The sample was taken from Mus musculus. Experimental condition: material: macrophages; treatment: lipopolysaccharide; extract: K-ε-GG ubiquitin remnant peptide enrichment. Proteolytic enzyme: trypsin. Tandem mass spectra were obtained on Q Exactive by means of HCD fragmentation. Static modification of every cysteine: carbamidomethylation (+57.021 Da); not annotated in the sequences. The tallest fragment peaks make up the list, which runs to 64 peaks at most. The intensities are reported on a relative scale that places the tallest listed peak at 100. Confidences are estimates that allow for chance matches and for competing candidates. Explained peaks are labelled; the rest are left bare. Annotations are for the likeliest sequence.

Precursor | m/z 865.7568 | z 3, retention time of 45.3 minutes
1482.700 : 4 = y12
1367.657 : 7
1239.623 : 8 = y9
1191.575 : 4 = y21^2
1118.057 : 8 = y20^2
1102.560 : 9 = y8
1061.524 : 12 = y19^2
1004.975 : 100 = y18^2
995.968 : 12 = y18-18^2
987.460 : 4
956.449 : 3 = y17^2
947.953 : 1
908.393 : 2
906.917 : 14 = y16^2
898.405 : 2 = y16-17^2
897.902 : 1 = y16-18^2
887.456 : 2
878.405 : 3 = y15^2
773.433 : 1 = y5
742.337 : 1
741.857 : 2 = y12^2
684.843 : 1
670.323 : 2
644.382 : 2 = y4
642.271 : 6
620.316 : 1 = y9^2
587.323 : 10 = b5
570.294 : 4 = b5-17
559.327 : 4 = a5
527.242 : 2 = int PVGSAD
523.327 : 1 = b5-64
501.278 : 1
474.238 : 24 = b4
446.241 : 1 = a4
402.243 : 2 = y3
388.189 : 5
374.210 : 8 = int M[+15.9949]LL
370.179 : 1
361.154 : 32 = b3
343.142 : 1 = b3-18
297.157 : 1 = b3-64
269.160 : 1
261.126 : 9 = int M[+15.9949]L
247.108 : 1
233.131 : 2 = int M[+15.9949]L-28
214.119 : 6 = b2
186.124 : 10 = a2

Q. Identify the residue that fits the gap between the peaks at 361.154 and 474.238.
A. gap=113.084; residue=leucine or isoleucine (L/I); residue mass=113.084

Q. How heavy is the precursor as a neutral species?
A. The m/z less the proton mass (1.00728), all multiplied by 3, is 2594.249 Da.

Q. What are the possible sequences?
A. NVM[+15.9949]LLPVGSADDGAHSQNEK[+114.0429]LNR - 0.99